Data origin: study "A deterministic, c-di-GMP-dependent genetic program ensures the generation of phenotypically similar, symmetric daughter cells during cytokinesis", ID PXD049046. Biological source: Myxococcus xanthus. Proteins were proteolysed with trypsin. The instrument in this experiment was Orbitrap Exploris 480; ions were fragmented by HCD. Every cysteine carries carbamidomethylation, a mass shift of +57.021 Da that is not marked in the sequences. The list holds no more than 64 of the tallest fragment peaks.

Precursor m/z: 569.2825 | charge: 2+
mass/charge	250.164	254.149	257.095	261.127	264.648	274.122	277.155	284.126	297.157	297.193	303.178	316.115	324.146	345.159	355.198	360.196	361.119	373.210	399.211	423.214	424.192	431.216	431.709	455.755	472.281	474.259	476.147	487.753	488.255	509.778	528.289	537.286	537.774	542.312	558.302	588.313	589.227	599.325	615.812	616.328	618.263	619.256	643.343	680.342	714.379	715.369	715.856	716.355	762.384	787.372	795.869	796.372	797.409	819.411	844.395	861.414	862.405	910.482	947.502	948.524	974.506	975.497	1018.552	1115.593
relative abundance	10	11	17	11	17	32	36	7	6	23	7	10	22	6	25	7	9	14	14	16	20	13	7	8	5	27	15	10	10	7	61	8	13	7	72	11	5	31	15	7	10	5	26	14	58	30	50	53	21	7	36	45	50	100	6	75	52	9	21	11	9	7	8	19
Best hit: YLM(+15.99)ANGVEPK
ID confidence: 99%
Modified residues: oxidation on M3
Elemental formula: C50H80N12O16S
Share of listed intensity explained: 25%
Cleavages seen: 6 of 9
Precursor neutral mass: 1136.550 Da
Fragment matches:
373.210 y3
472.281 y4
643.343 y6
714.379 y7
861.414 y8
431.216 y8^2
974.506 y9
487.753 y9^2
277.155 b2
424.192 b3
355.198 y3-H2O
844.395 y8-NH3
399.211 y8-CH4SO^2
455.755 y9-CH4SO^2
360.196 b3-CH4SO
537.286 precursor-CH4SO^2
488.255 y9^2 iso1
Further peaks fit a co-eluting peptide: LCAEDPAKGYAPQAGR, charge 3, m/z 568.61; its peaks: b2 274.122, y3 303.178, b3 345.159, y5 528.289, b5 589.227, y6 599.325, y8 819.411, y9 947.502, y10 1018.552, y11 1115.593